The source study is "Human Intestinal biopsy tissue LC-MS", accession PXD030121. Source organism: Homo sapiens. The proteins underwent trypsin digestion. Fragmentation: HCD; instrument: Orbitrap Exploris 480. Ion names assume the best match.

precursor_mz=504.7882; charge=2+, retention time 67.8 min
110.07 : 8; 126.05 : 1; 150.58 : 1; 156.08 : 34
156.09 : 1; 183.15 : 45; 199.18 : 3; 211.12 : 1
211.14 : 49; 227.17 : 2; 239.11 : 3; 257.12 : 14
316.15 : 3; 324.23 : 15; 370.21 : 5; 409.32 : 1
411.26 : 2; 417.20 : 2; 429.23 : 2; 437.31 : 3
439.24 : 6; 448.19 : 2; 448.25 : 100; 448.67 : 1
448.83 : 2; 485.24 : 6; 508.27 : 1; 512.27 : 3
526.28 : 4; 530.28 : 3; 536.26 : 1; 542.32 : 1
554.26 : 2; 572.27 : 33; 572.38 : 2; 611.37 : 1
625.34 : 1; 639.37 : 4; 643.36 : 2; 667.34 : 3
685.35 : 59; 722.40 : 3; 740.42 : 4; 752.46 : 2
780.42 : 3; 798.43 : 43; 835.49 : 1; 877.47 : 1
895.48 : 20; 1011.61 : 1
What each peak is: 110.07 [imm(H)]; 156.08 [y1]; 183.15 [a2]; 199.18 [internal-LL-CO]; 211.14 [b2]; 227.17 [internal-LL]; 239.11 [y2-H2O]; 257.12 [y2]; 316.15 [internal-LSD]; 324.23 [b3]; 370.21 [y3]; 409.32 [a4]; 411.26 [internal-PLLS]; 417.20 [internal-SDLT]; 437.31 [b4]; 439.24 [y8-H2O 2+]; 448.25 [y8 2+]; 485.24 [y4]; 526.28 [internal-PLLSD]; 554.26 [y5-H2O]; 572.27 [y5]; 639.37 [b6]; 667.34 [y6-H2O]; 685.35 [y6]; 752.46 [b7]; 780.42 [y7-H2O]; 798.43 [y7]; 835.49 [b8-H2O]; 877.47 [y8-H2O]; 895.48 [y8]
Interpretation: IPLLSDLTH (confidence 0.99)
Mods: none
Formula: C46H77N11O14
Theoretical neutral mass: 1007.5651 Da
Share of listed intensity explained: 93%
Bonds covered: 8 of 8
Specificity: one end was not made by the enzyme
Stretches of unproven order: none